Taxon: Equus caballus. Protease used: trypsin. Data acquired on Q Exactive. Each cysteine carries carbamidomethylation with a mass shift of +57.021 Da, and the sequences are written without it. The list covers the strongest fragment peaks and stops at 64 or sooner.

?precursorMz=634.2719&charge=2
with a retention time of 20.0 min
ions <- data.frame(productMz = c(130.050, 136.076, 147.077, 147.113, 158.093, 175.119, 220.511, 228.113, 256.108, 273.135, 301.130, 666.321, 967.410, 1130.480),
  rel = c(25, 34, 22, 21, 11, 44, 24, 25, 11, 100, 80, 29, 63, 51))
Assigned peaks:
y1+ 175.119
y5+ 666.321
y8+ 967.410
y9+ 1130.480
b2+ 301.130
y1-NH3+ 158.093
a2+ 273.135
imm(Y) 136.076
First choice: HYGEDSEQFR
Confidence in the match: 0.90
Mods: none
Elemental formula: C54H74N16O20
Calculated monoisotopic mass: 1266.5265 Da
Precursor mass error: +2.1 ppm
Cleavages seen: 4 of 9
Residues the ladder does not order: G3-D5, S6-F9